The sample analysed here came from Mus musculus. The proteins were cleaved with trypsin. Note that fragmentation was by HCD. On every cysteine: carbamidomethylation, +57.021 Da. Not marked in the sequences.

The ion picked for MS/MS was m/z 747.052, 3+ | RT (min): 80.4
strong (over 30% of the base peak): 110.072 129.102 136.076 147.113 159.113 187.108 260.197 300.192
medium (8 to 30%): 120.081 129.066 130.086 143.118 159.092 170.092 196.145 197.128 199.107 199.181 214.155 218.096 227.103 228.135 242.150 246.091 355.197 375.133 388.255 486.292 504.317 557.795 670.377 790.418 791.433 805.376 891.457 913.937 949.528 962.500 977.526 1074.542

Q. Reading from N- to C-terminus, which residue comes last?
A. K, that is, lysine.

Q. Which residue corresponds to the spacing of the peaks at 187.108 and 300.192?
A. Spacing 113.084 -> leucine or isoleucine (L/I), residue mass 113.084.

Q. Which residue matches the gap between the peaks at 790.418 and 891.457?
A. Taking the difference yields 101.039, in agreement with threonine (T), residue mass 101.048.

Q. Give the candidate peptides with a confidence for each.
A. SVLIMGRGYHYATCLEGALK
Confidence in the match: confident
Next best: none close

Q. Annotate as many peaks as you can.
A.
110.072: imm H
129.066: int GA
129.102: y1-H2O
130.086: y1-NH3
136.076: imm Y
147.113: y1
159.113: a2
187.108: b2
242.150: int GAL
260.197: y2
300.192: b3
388.255: y4
557.795: b10++
790.418: y7
891.457: y8
913.937: y16++
949.528: a9
962.500: y9
977.526: b9

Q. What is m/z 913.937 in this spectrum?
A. That's y16++ at m/z 913.937, in other words the last 16 residues (MGRGYHYATCLEGALK), charge 2+.